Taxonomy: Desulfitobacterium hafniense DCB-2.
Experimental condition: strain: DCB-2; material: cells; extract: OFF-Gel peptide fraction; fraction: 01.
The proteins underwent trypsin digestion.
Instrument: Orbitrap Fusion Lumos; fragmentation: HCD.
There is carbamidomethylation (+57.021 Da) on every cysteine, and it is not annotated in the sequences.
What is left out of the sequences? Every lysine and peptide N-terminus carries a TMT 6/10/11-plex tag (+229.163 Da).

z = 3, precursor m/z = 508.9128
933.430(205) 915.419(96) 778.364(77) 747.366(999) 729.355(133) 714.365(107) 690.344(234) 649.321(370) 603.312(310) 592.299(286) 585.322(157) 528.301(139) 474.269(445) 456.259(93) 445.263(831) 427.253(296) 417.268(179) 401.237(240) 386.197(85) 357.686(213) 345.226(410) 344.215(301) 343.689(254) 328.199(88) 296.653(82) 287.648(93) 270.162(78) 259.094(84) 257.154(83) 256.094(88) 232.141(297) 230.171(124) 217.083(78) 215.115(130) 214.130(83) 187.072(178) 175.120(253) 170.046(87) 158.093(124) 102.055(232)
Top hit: NTM[Oxidation]GEGSEELGR (high)
PTMs: oxidation on M3 | Mass error: +5.0 ppm | Protein match: SirA family protein (Dhaf_4588, B8FWU1) | Protein's organism: Desulfitobacterium hafniense | Measured neutral mass: 1523.717 Da
What each peak is:
m/z 747.37: y7
m/z 445.26: b2
m/z 474.27: y4
m/z 345.23: y3
m/z 649.32: b4
m/z 603.31: y5
m/z 344.22: b1
m/z 232.14: y2
m/z 427.25: b2-18
m/z 592.30: b3
m/z 175.12: y1
m/z 690.34: y6
m/z 102.06: immonium E
m/z 933.43: y9
m/z 417.27: a2
m/z 187.07: int. GE
m/z 585.32: b4-64
m/z 528.30: b3-64
m/z 729.36: y7-18
m/z 215.12: y2-17
m/z 158.09: y1-17
m/z 230.17: cleaved tag
m/z 714.37: b5-64
m/z 915.42: y9-18
m/z 456.26: y4-18
m/z 328.20: y3-17
m/z 259.09: int. EE
m/z 214.13: y2-18
m/z 217.08: int. SE
m/z 778.36: b5